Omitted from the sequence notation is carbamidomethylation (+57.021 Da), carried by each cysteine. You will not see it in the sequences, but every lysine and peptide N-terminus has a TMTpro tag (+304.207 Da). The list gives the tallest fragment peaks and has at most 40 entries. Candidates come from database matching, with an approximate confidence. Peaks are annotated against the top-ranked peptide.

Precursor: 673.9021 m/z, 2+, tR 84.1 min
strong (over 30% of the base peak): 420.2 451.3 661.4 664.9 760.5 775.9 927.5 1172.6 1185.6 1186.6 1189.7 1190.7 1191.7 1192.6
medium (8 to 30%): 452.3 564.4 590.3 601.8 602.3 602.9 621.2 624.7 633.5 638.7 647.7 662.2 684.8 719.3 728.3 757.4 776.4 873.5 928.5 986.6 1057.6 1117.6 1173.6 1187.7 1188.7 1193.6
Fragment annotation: b9 = 1172.6 | precursor-H2O²⁺ = 664.9 | y9 = 927.5 | b1 = 420.2 | b5 = 760.5 | b4 = 661.4 | b6 = 873.5 | b7 = 986.6 | y9 M+1 = 928.5 | b3 = 590.3 | b9 M+1 = 1173.6 | y7 = 757.4 | b8 = 1057.6
Peptide matches:
1. DGLAVLLADR	99%
Modified residues: only the fixed ones
Mass error: +0.5 ppm
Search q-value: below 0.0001
Protein's organism: Streptomyces formicae
Neutral mass: 1345.790 Da
Stretches of unproven order: G2-L3

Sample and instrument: Sample species: Streptomyces formicae. Experimental condition: material: whole-cell biomass; medium: SFM agar; time: 5 days growth. Proteins were proteolysed with trypsin. These are CID spectra acquired on Orbitrap Eclipse. Fragment masses are of low resolution, good to about 0.5 m/z.